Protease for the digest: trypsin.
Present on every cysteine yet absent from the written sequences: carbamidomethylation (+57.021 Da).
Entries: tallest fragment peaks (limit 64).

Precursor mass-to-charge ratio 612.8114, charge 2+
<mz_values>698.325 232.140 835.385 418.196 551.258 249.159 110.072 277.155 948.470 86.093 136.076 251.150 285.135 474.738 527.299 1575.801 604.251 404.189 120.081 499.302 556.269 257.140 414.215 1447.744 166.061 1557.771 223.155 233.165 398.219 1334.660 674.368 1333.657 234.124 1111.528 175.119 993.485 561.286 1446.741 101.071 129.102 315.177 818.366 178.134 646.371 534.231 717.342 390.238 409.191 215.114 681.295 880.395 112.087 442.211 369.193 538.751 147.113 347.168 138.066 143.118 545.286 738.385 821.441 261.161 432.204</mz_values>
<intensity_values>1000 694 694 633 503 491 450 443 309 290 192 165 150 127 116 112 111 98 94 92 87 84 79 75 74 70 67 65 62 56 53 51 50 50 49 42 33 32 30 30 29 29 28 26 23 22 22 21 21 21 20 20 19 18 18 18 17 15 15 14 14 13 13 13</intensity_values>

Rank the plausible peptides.
IYIHFFGDGR, 99%

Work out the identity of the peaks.
  110.072 immonium H
  112.087 immonium R-NH3
  120.081 immonium F
  136.076 immonium Y
  175.119 y1
  215.114 y2-NH3
  223.155 int IH-CO
  232.140 y2
  249.159 a2
  251.150 int IH
  257.140 int HF-CO
  277.155 b2
  285.135 int HF
  347.168 y3
  390.238 b3
  398.219 int IHF
  404.189 y4
  409.191 y7-H2O++
  414.215 int YIH
  418.196 y7++
  432.204 int HFF
  474.738 y8++
  499.302 a4
  527.299 b4
  534.231 y5-NH3
  545.286 int IHFF
  551.258 y5
  556.269 y9++
  561.286 int YIHF
  646.371 a5
  674.368 b5
  681.295 y6-NH3
  698.325 y6
  818.366 y7-NH3
  821.441 b6
  835.385 y7
  948.470 y8
  993.485 b8
  1111.528 y9